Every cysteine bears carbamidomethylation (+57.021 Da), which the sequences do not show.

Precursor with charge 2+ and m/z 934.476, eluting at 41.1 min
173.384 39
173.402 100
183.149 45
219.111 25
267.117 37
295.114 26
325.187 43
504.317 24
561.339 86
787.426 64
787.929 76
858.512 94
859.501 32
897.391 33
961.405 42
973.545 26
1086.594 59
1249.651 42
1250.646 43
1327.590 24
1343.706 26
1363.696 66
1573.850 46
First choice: YMPINYNNPTVGPIFK
Probability: 90%
Mods: none; Matched intensity: 64%; Cleavages seen: 7 of 15; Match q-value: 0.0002; Protein match: Oligopeptide-binding protein AppA (appA1, A0A0D8FR19); Location: 338-353; Taxon: Ferrimicrobium acidiphilum; Cleavage: one end was not made by the enzyme
Fragment ions:
267.117,a2
295.114,b2
325.187,internal PIN
504.317,y4
561.339,y5
787.426,y14 2+
787.929,y14 2+ isotope
858.512,y8
1086.594,y10
1249.651,y11
1250.646,y11 isotope
1363.696,y12
1573.850,y14

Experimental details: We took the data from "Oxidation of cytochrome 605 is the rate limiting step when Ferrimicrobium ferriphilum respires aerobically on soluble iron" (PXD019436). Sample source (organism): Ferrimicrobium acidiphilum DSM 19497. Conditions of this sample: run type: fraction series; strain: DSM 19497; material: cells; fraction: basic reverse phase fraction 02. Protease for the digest: trypsin. For these measurements the instrument was Orbitrap Fusion and fragmentation was done by HCD.